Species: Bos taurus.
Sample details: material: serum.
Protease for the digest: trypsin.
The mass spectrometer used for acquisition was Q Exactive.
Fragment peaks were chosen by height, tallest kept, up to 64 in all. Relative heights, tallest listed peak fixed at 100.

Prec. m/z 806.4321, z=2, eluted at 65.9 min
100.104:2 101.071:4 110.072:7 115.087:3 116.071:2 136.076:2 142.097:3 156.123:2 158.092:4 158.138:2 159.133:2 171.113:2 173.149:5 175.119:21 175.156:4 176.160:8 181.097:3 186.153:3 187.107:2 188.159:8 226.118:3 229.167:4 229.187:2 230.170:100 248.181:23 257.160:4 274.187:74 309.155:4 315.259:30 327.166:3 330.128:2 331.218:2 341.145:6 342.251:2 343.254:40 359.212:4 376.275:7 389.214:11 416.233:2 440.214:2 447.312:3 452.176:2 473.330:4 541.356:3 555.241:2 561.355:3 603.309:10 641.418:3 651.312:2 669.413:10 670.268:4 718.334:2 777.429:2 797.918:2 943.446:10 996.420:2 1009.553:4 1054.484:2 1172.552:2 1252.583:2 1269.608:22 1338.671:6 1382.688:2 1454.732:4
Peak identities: 101.071 [imm Q], 158.092 [y1-NH3], 175.119 [y1], 226.118 [internal-QP], 230.170 [intact tag], 257.160 [y2-NH3], 274.187 [y2], 309.155 [internal-PTQ-H2O], 315.259 [a1], 327.166 [internal-PTQ], 330.128 [internal-DVD], 341.145 [internal-PQD], 343.254 [b1], 389.214 [y3], 440.214 [internal-PQDV], 541.356 [b3], 555.241 [internal-PQDVD], 603.309 [y5], 641.418 [a4], 669.413 [b4], 670.268 [internal-PQDVDD], 718.334 [y6], 797.918 [prec-NH3^2], 943.446 [y8], 1009.553 [b7], 1054.484 [y9-NH3], 1172.552 [y10], 1252.583 [y11-NH3], 1269.608 [y11], 1338.671 [b10]
Potential peptides: {"[+229.1629]-LPTQPQDVDDVR": "99%"}
Modifications: a TMT 6/10/11-plex tag on the N-terminus | Chemical formula: C66[13C]4H115N18[15N]O24 | Calculated monoisotopic mass: 1610.8467 Da | Precursor error: +1.8 ppm | Intensity explained: 75% | Bond coverage: 9 of 11 | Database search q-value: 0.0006 | Species: Bos taurus | Peptide ends: one end was not made by the enzyme | Order taken from the database: P5-Q6, V8-D9